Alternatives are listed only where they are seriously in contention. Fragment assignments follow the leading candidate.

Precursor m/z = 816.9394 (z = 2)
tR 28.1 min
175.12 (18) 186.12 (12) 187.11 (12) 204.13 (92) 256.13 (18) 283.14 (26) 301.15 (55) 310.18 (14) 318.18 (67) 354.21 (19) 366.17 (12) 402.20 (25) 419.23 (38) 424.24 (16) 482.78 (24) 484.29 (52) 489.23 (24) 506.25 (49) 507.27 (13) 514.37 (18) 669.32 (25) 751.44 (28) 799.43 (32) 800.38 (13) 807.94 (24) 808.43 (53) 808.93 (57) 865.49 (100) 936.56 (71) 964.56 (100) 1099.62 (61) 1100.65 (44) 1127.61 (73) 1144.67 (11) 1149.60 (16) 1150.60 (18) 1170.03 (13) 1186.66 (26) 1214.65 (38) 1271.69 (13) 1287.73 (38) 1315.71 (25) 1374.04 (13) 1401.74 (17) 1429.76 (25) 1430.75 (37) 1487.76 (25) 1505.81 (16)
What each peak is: [(204.13, "y2"), (318.18, "y3"), (419.23, "y4"), (506.25, "y5"), (669.32, "y6"), (1149.60, "y11"), (484.29, "b4"), (751.44, "b7"), (865.49, "b8"), (964.56, "b9"), (482.78, "b9 2+"), (1127.61, "b10"), (1214.65, "b11"), (1315.71, "b12"), (1429.76, "b13"), (186.12, "y2-H2O"), (301.15, "y3-NH3"), (402.20, "y4-NH3"), (489.23, "y5-NH3"), (1401.74, "y13-NH3"), (310.18, "b3-H2O"), (424.24, "b8-H2O 2+"), (187.11, "a2"), (936.56, "a9"), (1099.62, "a10"), (1186.66, "a11"), (807.94, "precursor-H2O 2+"), (808.43, "precursor-NH3 2+"), (1150.60, "y11 isotope")]
Putative peptide: [Acetyl]-ATIRPVANVYSTNGK (confidence 99%)
Modified residues: acetylation on the N-terminus | Precursor error: +0.7 ppm | Backbone bonds with an ion: 8 of 14 | Precursor neutral mass: 1631.864 Da | Stretches of unproven order: A1-R4, P5-A7, G14-K15

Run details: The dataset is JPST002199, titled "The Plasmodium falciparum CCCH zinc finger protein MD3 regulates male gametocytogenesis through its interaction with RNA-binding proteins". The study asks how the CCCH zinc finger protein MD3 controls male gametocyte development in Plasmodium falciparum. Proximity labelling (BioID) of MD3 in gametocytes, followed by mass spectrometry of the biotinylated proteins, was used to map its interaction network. Conditions of this sample: organism: Plasmodium falciparum. Peptides were produced with trypsin as the protease. Ion dissociation was performed by HCD.